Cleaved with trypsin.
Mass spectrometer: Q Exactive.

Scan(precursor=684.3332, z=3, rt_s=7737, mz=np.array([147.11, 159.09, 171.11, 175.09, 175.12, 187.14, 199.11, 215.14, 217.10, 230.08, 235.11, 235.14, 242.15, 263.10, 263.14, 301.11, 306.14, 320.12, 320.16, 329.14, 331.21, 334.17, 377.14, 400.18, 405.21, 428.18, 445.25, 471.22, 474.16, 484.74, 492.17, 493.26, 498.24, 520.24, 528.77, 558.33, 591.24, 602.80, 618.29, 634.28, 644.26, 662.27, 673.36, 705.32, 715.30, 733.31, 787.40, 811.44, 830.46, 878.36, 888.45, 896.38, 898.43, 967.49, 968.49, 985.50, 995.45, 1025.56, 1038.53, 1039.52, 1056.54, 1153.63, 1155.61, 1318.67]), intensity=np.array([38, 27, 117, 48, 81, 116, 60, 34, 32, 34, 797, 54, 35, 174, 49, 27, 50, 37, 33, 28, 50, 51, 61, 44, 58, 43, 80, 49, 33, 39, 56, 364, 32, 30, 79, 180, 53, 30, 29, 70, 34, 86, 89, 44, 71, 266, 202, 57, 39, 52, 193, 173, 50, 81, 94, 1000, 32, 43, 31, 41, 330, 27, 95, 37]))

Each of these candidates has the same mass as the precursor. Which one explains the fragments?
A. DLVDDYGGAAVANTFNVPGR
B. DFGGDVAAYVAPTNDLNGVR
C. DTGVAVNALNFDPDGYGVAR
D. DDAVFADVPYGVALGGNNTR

B fits best. Matched b and y ions per candidate: 2 for A, 23 for B, 2 for C and 3 for D.

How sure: 99%
What each peak is: 985.50 y9 | 235.11 a2 | 493.26 y9 2+ | 1056.54 y10 | 733.31 b8 | 787.40 y7 | 888.45 y8 | 558.33 y5 | 263.10 b2 | 896.38 b9 | 171.11 internal VA | 1155.61 y11 | 968.49 y19 2+ | 673.36 y6 | 662.27 b7 | 175.12 y1 | 967.49 y9-H2O | 445.25 y4 | 528.77 y10 2+ | 715.30 b8-H2O | 634.28 a7 | 377.14 b4 | 199.11 internal PT | 405.21 internal VAAY | 492.17 b5 | 591.24 b6 | 878.36 b9-H2O | 334.17 internal AYV | 331.21 y3 | 306.14 internal AAY | 263.14 internal YV | 400.18 internal DLNG | 705.32 a8 | 428.18 internal PTND | 1039.52 y10-NH3 | 484.74 y9-NH3 2+ | 1318.67 y12 | 320.12 b3 | 242.15 internal VAA | 230.08 internal ND | 644.26 b7-H2O | 474.16 b5-H2O | 995.45 b10 | 1038.53 y10-H2O | 329.14 internal GGDV